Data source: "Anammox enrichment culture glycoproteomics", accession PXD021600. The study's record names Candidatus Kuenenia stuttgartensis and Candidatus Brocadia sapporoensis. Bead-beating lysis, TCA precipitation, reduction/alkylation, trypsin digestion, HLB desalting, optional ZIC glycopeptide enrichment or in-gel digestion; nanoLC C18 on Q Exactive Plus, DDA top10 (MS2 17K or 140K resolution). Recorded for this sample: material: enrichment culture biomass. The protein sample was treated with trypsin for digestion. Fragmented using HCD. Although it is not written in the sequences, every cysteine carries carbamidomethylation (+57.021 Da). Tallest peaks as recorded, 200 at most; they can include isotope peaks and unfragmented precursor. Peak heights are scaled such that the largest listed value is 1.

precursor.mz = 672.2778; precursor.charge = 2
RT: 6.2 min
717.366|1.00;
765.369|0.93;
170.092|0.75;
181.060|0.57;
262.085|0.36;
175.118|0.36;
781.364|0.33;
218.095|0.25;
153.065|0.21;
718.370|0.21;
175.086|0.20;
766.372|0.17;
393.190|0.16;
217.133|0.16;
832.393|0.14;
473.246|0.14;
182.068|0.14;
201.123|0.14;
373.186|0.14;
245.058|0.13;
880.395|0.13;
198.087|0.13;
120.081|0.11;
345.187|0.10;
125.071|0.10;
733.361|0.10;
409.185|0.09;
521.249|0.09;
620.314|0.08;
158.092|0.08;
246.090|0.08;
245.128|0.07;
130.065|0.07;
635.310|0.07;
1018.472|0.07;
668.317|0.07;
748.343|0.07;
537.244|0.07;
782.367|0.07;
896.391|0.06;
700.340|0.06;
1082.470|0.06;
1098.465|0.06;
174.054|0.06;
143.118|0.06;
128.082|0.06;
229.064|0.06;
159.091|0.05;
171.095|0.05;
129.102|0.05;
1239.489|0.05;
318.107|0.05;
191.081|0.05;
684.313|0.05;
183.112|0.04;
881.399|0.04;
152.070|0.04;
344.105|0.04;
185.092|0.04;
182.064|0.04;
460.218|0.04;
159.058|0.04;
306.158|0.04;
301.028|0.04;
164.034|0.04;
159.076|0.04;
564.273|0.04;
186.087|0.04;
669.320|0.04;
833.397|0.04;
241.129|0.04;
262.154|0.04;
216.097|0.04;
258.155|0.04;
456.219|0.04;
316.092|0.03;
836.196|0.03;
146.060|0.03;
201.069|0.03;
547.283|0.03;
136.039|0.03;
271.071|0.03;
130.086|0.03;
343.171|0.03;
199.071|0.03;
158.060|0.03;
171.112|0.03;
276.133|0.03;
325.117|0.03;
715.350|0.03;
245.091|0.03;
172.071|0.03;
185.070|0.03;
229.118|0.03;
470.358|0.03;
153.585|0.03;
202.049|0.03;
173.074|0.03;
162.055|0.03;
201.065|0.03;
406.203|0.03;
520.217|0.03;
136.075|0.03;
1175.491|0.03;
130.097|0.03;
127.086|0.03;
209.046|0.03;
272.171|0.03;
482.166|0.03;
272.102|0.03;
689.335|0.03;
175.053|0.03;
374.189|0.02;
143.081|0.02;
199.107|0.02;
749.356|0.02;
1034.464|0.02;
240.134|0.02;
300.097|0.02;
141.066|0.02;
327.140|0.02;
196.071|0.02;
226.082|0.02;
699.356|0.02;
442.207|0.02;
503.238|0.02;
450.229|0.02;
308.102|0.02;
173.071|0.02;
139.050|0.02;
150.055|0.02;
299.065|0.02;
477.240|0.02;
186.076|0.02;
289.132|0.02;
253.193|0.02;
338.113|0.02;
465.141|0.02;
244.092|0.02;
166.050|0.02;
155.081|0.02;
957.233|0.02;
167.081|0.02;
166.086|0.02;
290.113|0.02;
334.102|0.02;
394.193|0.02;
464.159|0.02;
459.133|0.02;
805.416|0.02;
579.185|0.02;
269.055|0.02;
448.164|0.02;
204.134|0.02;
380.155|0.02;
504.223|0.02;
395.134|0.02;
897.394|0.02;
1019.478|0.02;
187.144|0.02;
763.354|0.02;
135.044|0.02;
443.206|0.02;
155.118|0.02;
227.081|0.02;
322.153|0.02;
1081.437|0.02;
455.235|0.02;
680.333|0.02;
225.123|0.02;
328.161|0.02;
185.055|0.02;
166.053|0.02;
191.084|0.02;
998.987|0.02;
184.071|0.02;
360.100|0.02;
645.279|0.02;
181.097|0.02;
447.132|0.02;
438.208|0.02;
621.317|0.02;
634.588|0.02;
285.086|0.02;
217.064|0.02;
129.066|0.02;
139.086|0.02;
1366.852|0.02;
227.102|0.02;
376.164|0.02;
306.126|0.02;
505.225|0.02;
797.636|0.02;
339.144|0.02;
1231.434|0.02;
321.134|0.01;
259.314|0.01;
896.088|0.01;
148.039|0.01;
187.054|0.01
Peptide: NM[Oxidation]W[Oxidation]DPFQSMR
Reliability: strong
Competing matches: n/a
Chemical formula: C57H82N16O18S2 | Mass error: -1.8 ppm
Assignments:
120.081	imm. F
158.092	y1-NH3
159.091	imm. W
175.118	y1
198.087	b2-CH4SO
245.058	b2-NH3
262.085	b2
289.132	y2-NH3
306.158	y2
373.186	PFQ internal
374.189	PFQ internal 13C
376.164	y3-NH3
393.190	y3
394.193	y3 13C
447.132	b3-NH3
460.218	PFQS internal
464.159	b3
465.141	M[Oxidation]W[Oxidation]D internal
503.238	y4-H2O
504.223	y4-NH3
521.249	y4
579.185	b4
668.317	y5
669.320	y5 13C
748.343	y6-NH3
765.369	y6
766.372	y6 13C
880.395	y7
881.399	y7 13C
1082.470	y8